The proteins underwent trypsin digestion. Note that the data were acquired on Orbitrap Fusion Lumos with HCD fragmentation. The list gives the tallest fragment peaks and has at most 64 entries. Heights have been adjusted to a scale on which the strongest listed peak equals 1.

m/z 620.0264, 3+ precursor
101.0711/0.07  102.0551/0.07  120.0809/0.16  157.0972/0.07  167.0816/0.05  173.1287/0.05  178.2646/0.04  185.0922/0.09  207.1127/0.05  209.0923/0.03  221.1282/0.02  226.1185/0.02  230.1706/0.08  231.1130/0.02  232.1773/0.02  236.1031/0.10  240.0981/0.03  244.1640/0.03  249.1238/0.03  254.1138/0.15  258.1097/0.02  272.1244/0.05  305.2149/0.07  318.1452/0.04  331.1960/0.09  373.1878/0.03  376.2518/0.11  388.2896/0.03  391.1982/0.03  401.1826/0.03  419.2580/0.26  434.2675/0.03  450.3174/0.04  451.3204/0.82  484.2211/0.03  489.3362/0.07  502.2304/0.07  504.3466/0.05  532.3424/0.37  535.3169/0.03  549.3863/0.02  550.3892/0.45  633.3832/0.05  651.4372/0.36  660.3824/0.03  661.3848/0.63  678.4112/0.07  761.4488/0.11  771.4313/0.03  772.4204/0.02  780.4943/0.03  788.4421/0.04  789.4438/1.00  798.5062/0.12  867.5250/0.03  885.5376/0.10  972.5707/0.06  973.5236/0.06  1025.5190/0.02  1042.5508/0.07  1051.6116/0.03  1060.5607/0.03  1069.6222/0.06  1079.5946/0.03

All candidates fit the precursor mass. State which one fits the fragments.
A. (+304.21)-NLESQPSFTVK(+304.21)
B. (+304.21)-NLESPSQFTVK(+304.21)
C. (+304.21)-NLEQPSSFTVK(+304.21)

C
How many b and y ions match? 10 for A, 8 for B and 14 for C.

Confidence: confident, 99%
Matched peaks:
789.4438 → b4
451.3204 → y1
661.3848 → b3
550.3892 → y2
532.3424 → b2
651.4372 → y3
419.2580 → b1
120.0809 → immonium F
254.1138 → internal-PSS-18
798.5062 → y4
761.4488 → a4
885.5376 → y5
185.0922 → internal-PS
1042.5508 → b7-18
101.0711 → immonium Q
102.0551 → immonium E
305.2149 → intact tag
157.0972 → internal-PS-28
972.5707 → y6
1069.6222 → y7
973.5236 → b6
167.0816 → internal-PS-18
504.3466 → a2
272.1244 → internal-PSS
780.4943 → y4-18
535.3169 → y7^2
434.2675 → y5-18^2
867.5250 → y5-18
240.0981 → internal-EQ-18
249.1238 → internal-FT
1060.5607 → b7
1051.6116 → y7-18
771.4313 → b4-18
221.1282 → internal-FT-28
772.4204 → b4-17
258.1097 → internal-EQ
226.1185 → internal-QP
231.1130 → internal-FT-18